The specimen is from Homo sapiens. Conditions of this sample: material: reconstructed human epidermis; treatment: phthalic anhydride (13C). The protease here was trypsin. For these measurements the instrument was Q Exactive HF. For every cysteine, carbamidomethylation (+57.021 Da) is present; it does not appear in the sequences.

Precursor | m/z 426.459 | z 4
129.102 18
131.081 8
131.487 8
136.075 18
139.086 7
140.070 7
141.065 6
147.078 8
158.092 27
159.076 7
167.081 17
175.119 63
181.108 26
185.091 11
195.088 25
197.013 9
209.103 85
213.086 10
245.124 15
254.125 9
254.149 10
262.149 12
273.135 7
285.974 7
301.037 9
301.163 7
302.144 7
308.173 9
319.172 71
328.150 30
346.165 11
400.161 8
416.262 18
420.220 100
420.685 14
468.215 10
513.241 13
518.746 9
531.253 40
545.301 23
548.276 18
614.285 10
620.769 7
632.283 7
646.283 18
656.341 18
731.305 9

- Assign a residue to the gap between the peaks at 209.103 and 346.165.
  The distance between the peaks is 137.062, which fits the residue mass of histidine (H), 137.059.

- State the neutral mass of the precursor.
  1701.807 Da, which is the difference m/z − 1.00728 multiplied by 4.

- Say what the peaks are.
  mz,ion
175.119,y1
262.149,y2
319.172,y3
420.220,y4
548.276,y5
209.103,b2
346.165,b3
646.283,b5
420.685,b7++
158.092,y1-NH3
245.124,y2-NH3
301.163,y3-H2O
302.144,y3-NH3
531.253,y5-NH3
328.150,b3-H2O
518.746,b9-H2O++
181.108,a2
131.081,internal-TG-CO
141.065,internal-TG-H2O
159.076,internal-TG
195.088,internal-HG
308.173,internal-HGL
136.075,imm. Y

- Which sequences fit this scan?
  HAHYHHGLTTQTGSR (0.99)

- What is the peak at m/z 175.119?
  The peak at m/z 175.119 comes from y1, that is, the last residue (R), charge 1+.

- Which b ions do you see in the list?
  b2, b3, b5 and b7.